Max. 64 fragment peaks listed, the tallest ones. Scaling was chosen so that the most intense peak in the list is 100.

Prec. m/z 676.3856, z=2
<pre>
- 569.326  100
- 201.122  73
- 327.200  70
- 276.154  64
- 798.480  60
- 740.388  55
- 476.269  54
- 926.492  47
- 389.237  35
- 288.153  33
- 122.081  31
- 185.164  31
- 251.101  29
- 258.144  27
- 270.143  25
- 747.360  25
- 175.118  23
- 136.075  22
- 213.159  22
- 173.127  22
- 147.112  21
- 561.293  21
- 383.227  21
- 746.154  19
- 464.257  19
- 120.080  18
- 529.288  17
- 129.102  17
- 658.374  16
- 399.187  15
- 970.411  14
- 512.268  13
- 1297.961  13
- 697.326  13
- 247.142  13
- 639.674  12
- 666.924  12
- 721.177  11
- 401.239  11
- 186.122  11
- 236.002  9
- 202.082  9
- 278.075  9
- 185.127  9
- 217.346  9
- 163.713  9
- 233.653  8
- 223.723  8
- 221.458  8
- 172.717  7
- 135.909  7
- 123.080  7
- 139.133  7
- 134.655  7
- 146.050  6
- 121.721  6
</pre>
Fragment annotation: y1 147.112, y2 276.154, y5 569.326, y7 740.388, y9 926.492, b2 213.159, b3 327.200, y1-H2O 129.102, y2-H2O 258.144, y11-H2O(2+) 561.293, a2 185.164
Putative IDs: {"VINVSVGNPPVEK": "very strong"}
Modifications: none | Formula: C60H102N16O19 | Calculated mass: 1350.7507 Da | Share of listed intensity explained: 37% | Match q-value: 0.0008 | Observed mass: 1350.757 Da

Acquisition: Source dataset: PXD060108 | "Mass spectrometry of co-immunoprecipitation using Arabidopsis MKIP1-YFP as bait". The sample is from Arabidopsis thaliana. Recorded for this sample: strain: Col-0; extract: anti-YFP co-immunoprecipitate. Digestion of the proteins employed trypsin. The mass spectrometer was Q Exactive. Peaks come from MaxQuant's processed lists, in which most multiply charged fragments are given as 1+.